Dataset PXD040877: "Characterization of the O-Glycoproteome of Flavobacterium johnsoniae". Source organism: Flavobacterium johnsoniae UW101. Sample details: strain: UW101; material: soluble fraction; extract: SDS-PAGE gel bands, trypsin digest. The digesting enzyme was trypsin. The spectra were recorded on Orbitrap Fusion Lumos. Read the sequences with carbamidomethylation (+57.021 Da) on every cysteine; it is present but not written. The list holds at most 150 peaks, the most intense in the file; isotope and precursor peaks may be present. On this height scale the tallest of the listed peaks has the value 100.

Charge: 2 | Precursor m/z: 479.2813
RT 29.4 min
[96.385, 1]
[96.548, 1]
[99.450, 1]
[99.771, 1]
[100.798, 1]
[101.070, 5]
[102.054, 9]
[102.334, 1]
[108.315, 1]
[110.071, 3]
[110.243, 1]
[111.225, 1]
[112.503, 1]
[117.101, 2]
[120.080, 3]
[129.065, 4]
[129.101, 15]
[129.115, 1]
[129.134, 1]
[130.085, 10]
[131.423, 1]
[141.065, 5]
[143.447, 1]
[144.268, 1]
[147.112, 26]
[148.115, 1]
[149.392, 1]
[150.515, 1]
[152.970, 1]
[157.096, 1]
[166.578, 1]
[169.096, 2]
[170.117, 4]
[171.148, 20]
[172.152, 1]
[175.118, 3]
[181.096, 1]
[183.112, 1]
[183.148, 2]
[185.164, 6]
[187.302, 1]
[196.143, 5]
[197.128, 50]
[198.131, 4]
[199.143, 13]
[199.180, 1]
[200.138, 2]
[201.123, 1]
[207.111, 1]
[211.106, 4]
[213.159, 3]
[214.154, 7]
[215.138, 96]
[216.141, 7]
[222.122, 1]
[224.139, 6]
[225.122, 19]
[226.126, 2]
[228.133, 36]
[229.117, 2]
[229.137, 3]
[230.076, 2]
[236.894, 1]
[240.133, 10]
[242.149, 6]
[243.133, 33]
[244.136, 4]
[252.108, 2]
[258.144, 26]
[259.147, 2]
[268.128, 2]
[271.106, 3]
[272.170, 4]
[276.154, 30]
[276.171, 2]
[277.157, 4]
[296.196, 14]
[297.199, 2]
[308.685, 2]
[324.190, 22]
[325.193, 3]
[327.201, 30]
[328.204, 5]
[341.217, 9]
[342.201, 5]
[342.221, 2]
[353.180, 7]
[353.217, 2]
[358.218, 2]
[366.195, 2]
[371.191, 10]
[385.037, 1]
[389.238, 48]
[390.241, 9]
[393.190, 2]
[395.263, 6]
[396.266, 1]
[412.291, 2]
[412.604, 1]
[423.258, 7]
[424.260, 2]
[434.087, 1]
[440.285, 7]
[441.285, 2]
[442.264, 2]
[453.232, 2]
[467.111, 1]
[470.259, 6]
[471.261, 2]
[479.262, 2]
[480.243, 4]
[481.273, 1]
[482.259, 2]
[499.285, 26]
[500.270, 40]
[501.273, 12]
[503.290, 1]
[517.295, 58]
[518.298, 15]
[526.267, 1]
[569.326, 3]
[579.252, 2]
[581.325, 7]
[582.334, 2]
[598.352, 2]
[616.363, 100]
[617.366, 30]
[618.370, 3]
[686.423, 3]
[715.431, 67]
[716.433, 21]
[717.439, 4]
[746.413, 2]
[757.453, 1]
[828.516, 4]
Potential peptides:
* ELVVQIEK [0.99]
Modifications: none | Mass error: -6.5 ppm | Share of listed intensity explained: 81% | Backbone bonds with an ion: 7 of 7 | Source protein: Nucleotidyl transferase (Fjoh_0347, A5FN42) | Protein's organism: Flavobacterium johnsoniae | Neutral mass: 956.548 Da
Marked peaks:
101.070 → immonium Q
102.054 → a(1)+
129.101 → y(1)-H2O+
130.085 → y(1)-NH3+
147.112 → y(1)+
148.115 → y(1)+ isotope
171.148 → internal-VV-CO
172.152 → internal-VV-CO isotope
185.164 → internal-LV-CO
199.143 → internal-VV
200.138 → internal-VQ-CO
213.159 → internal-LV
214.154 → internal-QI-CO
215.138 → a(2)+
216.141 → a(2)+ isotope
225.122 → b(2)-H2O+
226.126 → b(2)-H2O+ isotope
228.133 → internal-VQ
229.137 → internal-VQ isotope
242.149 → internal-QI
243.133 → b(2)+
244.136 → b(2)+ isotope
258.144 → y(2)-H2O+
259.147 → y(2)-H2O+ isotope
276.154 → y(2)+
277.157 → y(2)+ isotope
308.685 → y(5)++
324.190 → b(3)-H2O+
325.193 → b(3)-H2O+ isotope
327.201 → internal-VVQ
328.204 → internal-VVQ isotope
341.217 → internal-VQI
342.201 → b(3)+
342.221 → internal-VQI isotope
353.180 → internal-QIE-H2O
358.218 → y(6)++
371.191 → internal-QIE
389.238 → y(3)+
390.241 → y(3)+ isotope
423.258 → b(4)-H2O+
424.260 → b(4)-H2O+ isotope
440.285 → internal-LVVQ
441.285 → internal-LVVQ isotope
470.259 → internal-VQIE
471.261 → internal-VQIE isotope
499.285 → y(4)-H2O+
500.270 → y(4)-NH3+
501.273 → y(4)-NH3+ isotope
517.295 → y(4)+
518.298 → y(4)+ isotope
569.326 → b(5)+
598.352 → y(5)-H2O+
616.363 → y(5)+
617.366 → y(5)+ isotope
618.370 → y(5)+ 2nd isotope
715.431 → y(6)+
716.433 → y(6)+ isotope
717.439 → y(6)+ 2nd isotope
828.516 → y(7)+